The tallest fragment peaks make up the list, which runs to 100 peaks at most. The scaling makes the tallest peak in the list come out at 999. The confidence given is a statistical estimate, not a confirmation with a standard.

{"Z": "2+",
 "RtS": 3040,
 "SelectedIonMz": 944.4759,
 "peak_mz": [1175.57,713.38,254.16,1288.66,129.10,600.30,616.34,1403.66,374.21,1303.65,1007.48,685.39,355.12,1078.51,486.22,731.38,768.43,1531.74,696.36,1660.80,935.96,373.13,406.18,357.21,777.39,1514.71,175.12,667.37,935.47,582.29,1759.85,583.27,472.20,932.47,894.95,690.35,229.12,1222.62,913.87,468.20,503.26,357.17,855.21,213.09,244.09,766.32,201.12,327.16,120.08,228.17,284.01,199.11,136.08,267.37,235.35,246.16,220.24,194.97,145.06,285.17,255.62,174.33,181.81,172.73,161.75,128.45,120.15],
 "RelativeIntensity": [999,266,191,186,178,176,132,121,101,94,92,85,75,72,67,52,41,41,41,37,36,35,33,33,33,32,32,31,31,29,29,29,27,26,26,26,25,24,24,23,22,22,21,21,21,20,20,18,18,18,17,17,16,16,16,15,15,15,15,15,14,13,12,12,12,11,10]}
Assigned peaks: y1 +R 175.12, y2 +A 246.16, y4 +GA 374.21, y5 +E 503.26, y6 +L 616.34, y7 +D 731.38, y9 +FE 1007.48, y10 +A 1078.51, y11 +P 1175.57, y12 +L 1288.66, y13 +D 1403.66, y14 +Q 1531.74, y15 +E 1660.80, y16 +V 1759.85, b2 +KV 228.17, b3 +E 357.21, b5 +QD 600.30, b6 +L 713.38, b5-H2O 582.29, b5-NH3 583.27, b6-NH3 696.36, b14-H2O 2+ 777.39, a6 685.39, parent-H2O 2+ 935.47, parent-NH3 2+ 935.96, internal VE-CO 201.12, internal VE 229.12, internal QD 244.09, internal EQD-H2O 355.12, internal VEQ 357.17, internal EQD 373.13, internal VEQD 472.20, internal EQDL 486.22, F immonium 120.08
Rank 1: KVEQDLPAFEDLEGAAR - 0.99
Molecular formula: C82H130N22O29 | Calculated monoisotopic mass: 1886.9374 Da | Mass error: -0.1 ppm | Species: Homo sapiens | Order taken from the database: F9-E10, G14-A15

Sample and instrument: organism=Homo sapiens. MS/MS fragmentation: HCD.